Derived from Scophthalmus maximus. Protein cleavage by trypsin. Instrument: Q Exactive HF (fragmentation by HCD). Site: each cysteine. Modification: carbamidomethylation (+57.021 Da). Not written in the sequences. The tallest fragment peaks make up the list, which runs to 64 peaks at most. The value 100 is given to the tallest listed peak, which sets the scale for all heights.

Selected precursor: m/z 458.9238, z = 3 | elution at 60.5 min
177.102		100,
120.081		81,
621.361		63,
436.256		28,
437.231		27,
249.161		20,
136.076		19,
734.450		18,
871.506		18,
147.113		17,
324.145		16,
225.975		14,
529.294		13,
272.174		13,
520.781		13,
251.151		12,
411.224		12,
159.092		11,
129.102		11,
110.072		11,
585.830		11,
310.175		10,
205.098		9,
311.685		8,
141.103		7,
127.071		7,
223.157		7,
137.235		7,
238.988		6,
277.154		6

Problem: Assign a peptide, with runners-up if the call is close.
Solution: GFLWHIPLTYK
Probability: 99%

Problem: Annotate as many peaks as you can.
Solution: y1 147.113, y2 310.175, y3 411.224, y5 621.361, y6 734.450, y7 871.506, y7²⁺ 436.256, y8²⁺ 529.294, b2 205.098, y1-H2O 129.102, y8-NH3²⁺ 520.781, a2 177.102, internal-HI-CO 223.157, internal-HI 251.151, internal-WH 324.145, internal-LWH 437.231, Imm-H 110.072, Imm-F 120.081, Imm-Y 136.076, Imm-W 159.092

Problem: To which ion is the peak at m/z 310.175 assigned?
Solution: m/z 310.175 is due to y2, that is, the last 2 residues (YK), charge 1+.

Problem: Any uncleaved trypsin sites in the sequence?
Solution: No, none.